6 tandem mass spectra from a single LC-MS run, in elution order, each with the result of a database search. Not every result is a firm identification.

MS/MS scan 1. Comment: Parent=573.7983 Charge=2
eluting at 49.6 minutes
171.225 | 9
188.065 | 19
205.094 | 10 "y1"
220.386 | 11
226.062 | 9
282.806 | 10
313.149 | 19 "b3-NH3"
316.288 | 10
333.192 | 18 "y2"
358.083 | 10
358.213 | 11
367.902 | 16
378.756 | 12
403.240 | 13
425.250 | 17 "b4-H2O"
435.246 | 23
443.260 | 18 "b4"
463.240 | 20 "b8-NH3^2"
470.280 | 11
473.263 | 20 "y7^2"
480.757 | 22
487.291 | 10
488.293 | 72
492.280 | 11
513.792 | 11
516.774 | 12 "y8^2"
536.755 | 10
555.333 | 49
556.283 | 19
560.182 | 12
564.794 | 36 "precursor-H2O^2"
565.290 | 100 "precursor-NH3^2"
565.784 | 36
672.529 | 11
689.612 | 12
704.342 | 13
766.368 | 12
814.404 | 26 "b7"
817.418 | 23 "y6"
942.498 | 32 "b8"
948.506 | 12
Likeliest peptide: NSKLQNEKW [near certain]
PTMs: none
Calculated monoisotopic mass: 1145.5829 Da
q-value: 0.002

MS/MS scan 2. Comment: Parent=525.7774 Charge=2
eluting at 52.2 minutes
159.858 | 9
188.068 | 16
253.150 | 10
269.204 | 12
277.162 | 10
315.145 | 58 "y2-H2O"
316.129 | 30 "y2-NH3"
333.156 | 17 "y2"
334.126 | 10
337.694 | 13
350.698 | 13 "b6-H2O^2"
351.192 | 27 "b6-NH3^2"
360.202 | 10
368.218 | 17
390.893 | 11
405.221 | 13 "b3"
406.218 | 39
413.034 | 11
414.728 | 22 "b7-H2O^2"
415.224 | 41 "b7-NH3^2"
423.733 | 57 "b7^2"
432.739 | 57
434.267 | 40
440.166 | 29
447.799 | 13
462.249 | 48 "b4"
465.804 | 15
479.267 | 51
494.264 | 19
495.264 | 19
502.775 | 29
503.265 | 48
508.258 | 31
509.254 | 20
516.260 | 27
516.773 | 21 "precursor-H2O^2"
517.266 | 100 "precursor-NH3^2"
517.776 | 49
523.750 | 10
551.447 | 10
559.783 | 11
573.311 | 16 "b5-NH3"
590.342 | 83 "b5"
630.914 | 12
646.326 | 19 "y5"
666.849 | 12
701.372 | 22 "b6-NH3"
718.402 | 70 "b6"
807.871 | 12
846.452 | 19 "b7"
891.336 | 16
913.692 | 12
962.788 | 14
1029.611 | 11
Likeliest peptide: RTFGKQQW [likely]

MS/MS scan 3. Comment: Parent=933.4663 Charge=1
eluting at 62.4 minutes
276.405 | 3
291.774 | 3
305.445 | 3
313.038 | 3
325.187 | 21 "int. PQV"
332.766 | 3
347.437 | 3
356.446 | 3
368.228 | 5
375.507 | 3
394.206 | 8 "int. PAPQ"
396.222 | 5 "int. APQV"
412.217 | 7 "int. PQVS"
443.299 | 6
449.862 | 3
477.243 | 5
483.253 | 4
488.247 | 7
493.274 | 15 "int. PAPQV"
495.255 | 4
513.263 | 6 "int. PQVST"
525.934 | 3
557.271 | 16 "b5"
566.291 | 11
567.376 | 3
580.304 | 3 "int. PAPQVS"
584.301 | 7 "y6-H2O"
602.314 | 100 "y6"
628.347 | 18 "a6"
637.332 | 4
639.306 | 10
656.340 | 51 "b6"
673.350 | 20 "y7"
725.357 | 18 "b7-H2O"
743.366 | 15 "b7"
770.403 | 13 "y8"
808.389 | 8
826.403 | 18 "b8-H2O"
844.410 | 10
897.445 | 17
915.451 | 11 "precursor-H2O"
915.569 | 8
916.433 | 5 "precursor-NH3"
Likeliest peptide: YPAPQVSTA [near certain]
PTMs: none
Calculated monoisotopic mass: 932.4603 Da
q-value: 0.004

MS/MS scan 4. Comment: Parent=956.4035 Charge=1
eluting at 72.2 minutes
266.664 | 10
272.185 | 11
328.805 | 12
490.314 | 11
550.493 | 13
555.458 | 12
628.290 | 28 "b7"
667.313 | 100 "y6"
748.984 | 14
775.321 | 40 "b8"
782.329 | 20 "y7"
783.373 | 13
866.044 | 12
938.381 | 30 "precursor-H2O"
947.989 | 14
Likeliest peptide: SSDPGALM(ox)Y [very likely] or SSDP(ox)GALMY [long shot]
PTMs: oxidation on M8
Calculated monoisotopic mass: 955.3957 Da
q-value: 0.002

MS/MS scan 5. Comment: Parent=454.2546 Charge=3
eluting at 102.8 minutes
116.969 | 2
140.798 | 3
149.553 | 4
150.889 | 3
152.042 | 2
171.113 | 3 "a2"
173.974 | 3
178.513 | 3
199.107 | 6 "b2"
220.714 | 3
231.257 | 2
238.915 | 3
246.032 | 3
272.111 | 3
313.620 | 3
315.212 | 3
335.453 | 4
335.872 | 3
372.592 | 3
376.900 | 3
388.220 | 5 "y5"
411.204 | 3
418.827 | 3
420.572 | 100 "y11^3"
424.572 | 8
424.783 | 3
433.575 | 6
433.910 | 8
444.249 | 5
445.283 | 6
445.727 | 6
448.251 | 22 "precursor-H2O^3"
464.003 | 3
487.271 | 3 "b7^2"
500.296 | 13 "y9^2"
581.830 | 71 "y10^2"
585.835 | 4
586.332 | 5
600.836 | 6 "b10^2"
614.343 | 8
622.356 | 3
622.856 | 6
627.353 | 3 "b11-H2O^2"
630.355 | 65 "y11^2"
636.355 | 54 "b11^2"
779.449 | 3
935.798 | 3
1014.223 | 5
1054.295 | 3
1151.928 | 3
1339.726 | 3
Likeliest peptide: TPYWRLRLGGAA [near certain]
PTMs: none
Calculated monoisotopic mass: 1359.7412 Da
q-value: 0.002

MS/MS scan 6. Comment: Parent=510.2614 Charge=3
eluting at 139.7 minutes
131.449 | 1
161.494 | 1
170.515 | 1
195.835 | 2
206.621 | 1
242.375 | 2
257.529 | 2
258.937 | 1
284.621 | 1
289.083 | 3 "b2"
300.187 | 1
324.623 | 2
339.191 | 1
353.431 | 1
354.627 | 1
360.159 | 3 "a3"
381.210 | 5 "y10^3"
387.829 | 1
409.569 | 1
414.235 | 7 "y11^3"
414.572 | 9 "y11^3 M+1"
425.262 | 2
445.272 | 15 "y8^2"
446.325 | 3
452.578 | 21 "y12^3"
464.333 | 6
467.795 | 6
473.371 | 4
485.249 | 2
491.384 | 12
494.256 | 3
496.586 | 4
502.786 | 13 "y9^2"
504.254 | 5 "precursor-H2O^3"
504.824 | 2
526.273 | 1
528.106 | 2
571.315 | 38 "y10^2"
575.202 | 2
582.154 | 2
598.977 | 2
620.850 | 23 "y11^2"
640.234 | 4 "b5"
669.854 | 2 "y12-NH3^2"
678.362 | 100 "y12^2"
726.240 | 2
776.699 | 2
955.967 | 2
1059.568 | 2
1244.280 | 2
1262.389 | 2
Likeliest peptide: (ac)-MDVHDLFRRLGAG [very likely]
PTMs: acetylation on the N-terminus
Calculated monoisotopic mass: 1527.7616 Da
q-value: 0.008

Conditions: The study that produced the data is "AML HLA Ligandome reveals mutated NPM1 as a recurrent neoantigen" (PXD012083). The sample derives from Homo sapiens. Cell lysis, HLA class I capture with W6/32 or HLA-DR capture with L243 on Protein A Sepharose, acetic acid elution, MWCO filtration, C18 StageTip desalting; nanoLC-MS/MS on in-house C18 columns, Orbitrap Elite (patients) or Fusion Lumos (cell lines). Recorded for this sample: material: peripheral blood mononuclear cells; clinical group: acute myeloid leukemia; extract: HLA-bound peptides (immunoprecipitation). Was there a digestion step? No, the peptides were measured without protease treatment. Frag. method: CID.